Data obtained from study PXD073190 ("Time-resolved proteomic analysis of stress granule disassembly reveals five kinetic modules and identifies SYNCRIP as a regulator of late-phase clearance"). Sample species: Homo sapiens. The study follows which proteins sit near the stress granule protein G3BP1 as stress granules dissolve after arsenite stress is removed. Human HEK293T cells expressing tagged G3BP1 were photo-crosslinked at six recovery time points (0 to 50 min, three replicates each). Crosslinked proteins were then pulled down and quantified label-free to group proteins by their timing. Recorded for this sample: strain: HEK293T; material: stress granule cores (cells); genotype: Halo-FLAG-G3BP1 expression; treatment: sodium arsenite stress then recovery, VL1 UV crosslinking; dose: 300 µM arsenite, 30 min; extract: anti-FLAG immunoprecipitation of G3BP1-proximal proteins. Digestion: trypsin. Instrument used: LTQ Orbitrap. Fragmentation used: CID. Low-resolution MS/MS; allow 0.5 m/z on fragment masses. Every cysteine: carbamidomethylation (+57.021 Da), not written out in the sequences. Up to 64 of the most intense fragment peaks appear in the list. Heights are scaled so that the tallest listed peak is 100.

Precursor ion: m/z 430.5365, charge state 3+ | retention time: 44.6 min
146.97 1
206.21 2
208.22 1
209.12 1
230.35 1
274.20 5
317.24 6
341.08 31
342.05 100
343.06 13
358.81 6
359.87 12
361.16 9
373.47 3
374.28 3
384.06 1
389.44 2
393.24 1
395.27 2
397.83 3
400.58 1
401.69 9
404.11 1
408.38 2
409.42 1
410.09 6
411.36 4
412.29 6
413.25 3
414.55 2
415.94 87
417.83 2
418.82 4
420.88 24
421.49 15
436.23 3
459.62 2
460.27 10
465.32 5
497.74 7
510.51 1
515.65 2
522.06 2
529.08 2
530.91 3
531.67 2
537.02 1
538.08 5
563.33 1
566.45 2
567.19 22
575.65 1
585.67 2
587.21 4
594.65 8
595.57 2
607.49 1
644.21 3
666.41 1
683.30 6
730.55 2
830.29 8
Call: TNAENEFVTIK plus an aluminium ion in place of three protons (+23.958 Da), site not determined
Reliability: very likely, 90%
Identified fragments:
146.97 1 ?
206.21 2 ?
208.22 1 ?
209.12 1 ?
230.35 1 ?
274.20 5 ?
317.24 6 ?
341.08 31 ?
342.05 100 b6++
343.06 13 ?
358.81 6 ?
359.87 12 ?
361.16 9 y3
373.47 3 ?
374.28 3 ?
384.06 1 ?
389.44 2 ?
393.24 1 ?
395.27 2 ?
397.83 3 ?
400.58 1 ?
401.69 9 ?
404.11 1 ?
408.38 2 ?
409.42 1 ?
410.09 6 ?
411.36 4 ?
412.29 6 ?
413.25 3 ?
414.55 2 ?
415.94 87 b7++
417.83 2 ?
418.82 4 ?
420.88 24 ?
421.49 15 ?
436.23 3 ?
459.62 2 ?
460.27 10 y4
465.32 5 b8++
497.74 7 ?
510.51 1 ?
515.65 2 b9++
522.06 2 ?
529.08 2 ?
530.91 3 ?
531.67 2 ?
537.02 1 ?
538.08 5 ?
563.33 1 ?
566.45 2 ?
567.19 22 ?
575.65 1 ?
585.67 2 ?
587.21 4 ?
594.65 8 y10++
595.57 2 ?
607.49 1 ?
644.21 3 ?
666.41 1 ?
683.30 6 b6
730.55 2 ?
830.29 8 b7